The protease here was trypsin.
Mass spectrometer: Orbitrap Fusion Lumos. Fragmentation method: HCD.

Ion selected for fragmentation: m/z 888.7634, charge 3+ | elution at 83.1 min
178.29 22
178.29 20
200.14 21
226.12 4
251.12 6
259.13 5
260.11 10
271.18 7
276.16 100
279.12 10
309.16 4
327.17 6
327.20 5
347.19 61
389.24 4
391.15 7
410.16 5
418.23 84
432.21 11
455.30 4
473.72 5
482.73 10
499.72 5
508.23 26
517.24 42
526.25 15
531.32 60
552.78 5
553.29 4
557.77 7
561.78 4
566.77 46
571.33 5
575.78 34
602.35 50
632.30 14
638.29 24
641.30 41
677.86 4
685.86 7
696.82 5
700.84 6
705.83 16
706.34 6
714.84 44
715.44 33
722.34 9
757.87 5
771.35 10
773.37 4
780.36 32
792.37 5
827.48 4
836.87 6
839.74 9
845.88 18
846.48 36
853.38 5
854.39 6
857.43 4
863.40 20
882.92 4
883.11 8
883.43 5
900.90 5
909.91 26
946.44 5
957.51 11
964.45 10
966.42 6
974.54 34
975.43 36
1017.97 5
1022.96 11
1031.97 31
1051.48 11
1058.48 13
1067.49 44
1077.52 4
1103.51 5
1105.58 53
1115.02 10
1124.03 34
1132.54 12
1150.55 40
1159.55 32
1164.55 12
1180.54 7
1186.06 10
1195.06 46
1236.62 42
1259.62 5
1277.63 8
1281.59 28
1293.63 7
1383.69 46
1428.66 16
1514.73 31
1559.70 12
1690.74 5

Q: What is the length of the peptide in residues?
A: A total of 25 residues.

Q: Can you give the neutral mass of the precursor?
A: 2663.268 Da = 3 × (m/z − 1.00728).

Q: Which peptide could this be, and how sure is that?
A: SIGHQDPGATSVMFMMQMLALAAKE (0.99)

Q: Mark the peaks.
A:
* 200.14 = internal AK
* 226.12 = internal PGA
* 251.12 = internal MF-CO
* 259.13 = y2-NH3
* 260.11 = internal MQ
* 271.18 = internal AAK
* 276.16 = y2
* 279.12 = internal MF
* 327.17 = internal PGAT
* 327.20 = internal ALAA
* 347.19 = y3
* 391.15 = internal MMQ
* 410.16 = internal MFM
* 418.23 = y4
* 432.21 = b9++
* 473.72 = b10-H2O++
* 482.73 = b10++
* 517.24 = b11-H2O++
* 526.25 = b11++
* 531.32 = y5
* 553.29 = y10++
* 566.77 = b12-H2O++
* 575.78 = b12++
* 602.35 = y6
* 632.30 = b13-H2O++
* 638.29 = b6
* 641.30 = b13++
* 705.83 = b14-H2O++
* 714.84 = b14++
* 715.44 = y7
* 757.87 = y13++
* 771.35 = b15-H2O++
* 780.36 = b15++
* 792.37 = b8
* 836.87 = b16-H2O++
* 845.88 = b16++
* 846.48 = y8
* 863.40 = b9
* 900.90 = b17-H2O++
* 909.91 = b17++
* 946.44 = b10-H2O
* 957.51 = y9-NH3
* 964.45 = b10
* 966.42 = b18-H2O++
* 974.54 = y9
* 975.43 = b18++
* 1022.96 = b19-H2O++
* 1031.97 = b19++
* 1051.48 = b11
* 1058.48 = b20-H2O++
* 1067.49 = b20++
* 1105.58 = y10
* 1115.02 = b21-H2O++
* 1124.03 = b21++
* 1132.54 = b12-H2O
* 1150.55 = b12
* 1159.55 = b22++
* 1186.06 = b23-H2O++
* 1195.06 = b23++
* 1236.62 = y11
* 1281.59 = b13
* 1383.69 = y12
* 1428.66 = b14
* 1514.73 = y13
* 1559.70 = b15
* 1690.74 = b16
Further peaks fit a co-eluting peptide: AMLQDIATLTGGTVISEEIGM(+15.99)ELEK, 3+, precursor 889.12. Ions: y3 389.24, y6 722.34, y10 1180.54, y11 1293.63